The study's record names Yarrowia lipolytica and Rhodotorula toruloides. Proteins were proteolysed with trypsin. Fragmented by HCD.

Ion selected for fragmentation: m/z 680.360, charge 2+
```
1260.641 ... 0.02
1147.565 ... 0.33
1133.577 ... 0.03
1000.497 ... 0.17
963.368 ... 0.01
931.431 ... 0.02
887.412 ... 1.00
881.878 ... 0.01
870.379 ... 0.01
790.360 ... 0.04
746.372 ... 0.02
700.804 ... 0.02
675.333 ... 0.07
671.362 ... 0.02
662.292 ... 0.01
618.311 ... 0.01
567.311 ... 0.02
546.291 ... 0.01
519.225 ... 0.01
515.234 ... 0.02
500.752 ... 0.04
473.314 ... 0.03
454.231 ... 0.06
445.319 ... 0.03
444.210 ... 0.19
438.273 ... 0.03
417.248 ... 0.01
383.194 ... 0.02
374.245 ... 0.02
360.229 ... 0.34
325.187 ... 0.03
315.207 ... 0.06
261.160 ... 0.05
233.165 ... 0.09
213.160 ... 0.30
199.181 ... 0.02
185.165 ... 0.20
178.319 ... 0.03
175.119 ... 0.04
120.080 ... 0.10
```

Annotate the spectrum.
y7 at 887.412, b3 at 360.229, y9 at 1147.565, b2 at 213.160, a2 at 185.165, y7++ at 444.210, y8 at 1000.497, immonium F at 120.080, internal LF-CO at 233.165, y5 at 675.333, internal LF at 261.160, y8++ at 500.752, y6 at 790.360, y1 at 175.119, a4 at 445.319, b4 at 473.314, internal LFL at 374.245, y10 at 1260.641, p-H2O++ at 671.362, y7-NH3 at 870.379, y4 at 546.291, y3 at 417.248

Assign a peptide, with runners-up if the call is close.
VLFLPDEELER, probability 99%

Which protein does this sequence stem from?
DnaJ family protein (Rt10032_c12g4784, A0A511KK58, Rhodotorula toruloides), residues 172 to 182 (other genes whose proteins hold it: 2).

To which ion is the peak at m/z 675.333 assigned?
Ion y5 is the peak at m/z 675.333: the last 5 residues (EELER), charge 1+.